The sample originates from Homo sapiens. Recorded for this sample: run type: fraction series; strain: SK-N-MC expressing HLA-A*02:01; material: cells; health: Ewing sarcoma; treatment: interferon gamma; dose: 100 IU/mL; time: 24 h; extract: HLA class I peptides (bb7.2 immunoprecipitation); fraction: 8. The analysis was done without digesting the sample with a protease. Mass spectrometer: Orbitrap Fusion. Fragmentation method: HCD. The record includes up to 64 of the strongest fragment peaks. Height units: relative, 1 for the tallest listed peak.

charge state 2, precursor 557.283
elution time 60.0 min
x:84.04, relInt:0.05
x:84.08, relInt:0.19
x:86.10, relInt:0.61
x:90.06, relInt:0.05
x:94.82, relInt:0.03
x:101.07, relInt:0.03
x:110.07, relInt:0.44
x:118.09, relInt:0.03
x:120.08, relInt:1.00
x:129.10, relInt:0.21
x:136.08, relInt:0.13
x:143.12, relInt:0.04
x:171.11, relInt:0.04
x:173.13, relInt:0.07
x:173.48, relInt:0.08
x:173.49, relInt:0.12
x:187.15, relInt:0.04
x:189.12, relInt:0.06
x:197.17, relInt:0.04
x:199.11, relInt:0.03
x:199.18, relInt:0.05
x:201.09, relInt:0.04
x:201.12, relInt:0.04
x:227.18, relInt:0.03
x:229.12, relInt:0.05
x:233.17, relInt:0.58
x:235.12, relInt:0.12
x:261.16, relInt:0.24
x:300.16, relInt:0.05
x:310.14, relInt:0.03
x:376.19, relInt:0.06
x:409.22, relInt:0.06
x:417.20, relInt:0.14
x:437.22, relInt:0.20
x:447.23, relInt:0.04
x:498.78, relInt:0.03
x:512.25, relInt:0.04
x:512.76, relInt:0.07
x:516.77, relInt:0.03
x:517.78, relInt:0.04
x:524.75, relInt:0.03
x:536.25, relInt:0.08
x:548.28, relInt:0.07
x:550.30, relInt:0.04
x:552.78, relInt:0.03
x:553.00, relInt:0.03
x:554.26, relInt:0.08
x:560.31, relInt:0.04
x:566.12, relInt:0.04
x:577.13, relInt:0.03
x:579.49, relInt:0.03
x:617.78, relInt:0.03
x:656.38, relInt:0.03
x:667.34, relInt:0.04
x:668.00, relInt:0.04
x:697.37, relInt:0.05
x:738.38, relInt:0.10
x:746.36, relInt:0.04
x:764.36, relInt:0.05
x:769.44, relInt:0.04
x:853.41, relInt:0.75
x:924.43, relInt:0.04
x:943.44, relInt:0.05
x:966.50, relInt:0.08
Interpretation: FLDAIHPTEA
Reliability: 0.99
Modified residues: none | Elemental formula: C51H76N12O16 | Monoisotopic mass: 1112.5502 Da | Explained intensity: 73% | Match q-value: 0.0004 | Protein match: HMG box transcription factor BBX (BBX, Q8WY36) | Taxon: Homo sapiens
Interpreted peaks: {"y1": 90.06, "y4": 417.20, "y5": 554.26, "y6": 667.34, "y7": 738.38, "y8": 853.41, "y9": 966.50, "b2": 261.16, "b3": 376.19, "b4": 447.23, "b5": 560.31, "b6": 697.37, "b9^2": 512.76, "y2-H2O": 201.09, "y5-H2O": 536.25, "a2": 233.17, "prec-H2O^2": 548.28, "int PT-CO": 171.11, "int PT": 199.11, "int LD-CO": 201.12, "int LD": 229.12, "int HP": 235.12, "int LDA": 300.16, "int DAIH": 437.22, "E-H2O immonium": 84.04, "L/I immonium": 86.10, "H immonium": 110.07, "F immonium": 120.08}